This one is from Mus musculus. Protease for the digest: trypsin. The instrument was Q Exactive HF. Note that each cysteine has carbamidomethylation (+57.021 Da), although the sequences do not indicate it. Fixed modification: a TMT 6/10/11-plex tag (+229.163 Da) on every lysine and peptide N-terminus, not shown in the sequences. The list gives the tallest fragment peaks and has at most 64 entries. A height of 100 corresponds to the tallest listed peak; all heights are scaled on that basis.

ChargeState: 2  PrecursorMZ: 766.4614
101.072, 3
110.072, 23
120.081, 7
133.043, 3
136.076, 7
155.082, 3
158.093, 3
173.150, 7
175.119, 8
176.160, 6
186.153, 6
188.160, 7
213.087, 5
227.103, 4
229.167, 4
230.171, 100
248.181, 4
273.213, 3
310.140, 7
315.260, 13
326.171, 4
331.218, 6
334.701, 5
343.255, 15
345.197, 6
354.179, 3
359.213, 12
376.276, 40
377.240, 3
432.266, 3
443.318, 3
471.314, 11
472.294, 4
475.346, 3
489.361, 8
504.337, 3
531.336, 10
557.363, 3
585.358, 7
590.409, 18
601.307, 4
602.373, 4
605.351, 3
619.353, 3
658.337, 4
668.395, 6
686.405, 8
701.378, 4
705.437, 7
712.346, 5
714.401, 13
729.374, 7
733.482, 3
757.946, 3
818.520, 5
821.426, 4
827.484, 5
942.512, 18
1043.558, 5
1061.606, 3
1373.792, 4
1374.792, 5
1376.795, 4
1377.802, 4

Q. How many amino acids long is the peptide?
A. The peptide has 9 residues.

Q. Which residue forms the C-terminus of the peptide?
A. That is lysine (K).

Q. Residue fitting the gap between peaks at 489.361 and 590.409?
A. Peak-to-peak difference 101.048; matches threonine (T), residue mass 101.048.

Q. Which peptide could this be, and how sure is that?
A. {"LQNELDTLK": 0.99}

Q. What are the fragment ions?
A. 101.072 is immonium Q | 230.171 is tag ion | 315.260 is a1 | 343.255 is b1 | 376.276 is y1 | 443.318 is a2 | 471.314 is b2 | 489.361 is y2 | 557.363 is a3 | 585.358 is b3 | 590.409 is y3 | 686.405 is a4 | 705.437 is y4 | 714.401 is b4 | 757.946 is precursor-NH3^2 | 818.520 is y5 | 827.484 is b5 | 942.512 is b6 | 1043.558 is b7 | 1061.606 is y7

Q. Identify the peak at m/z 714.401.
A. m/z: 714.401 | Ion: b4 | Description: the first 4 residues (LQNE), charge 1+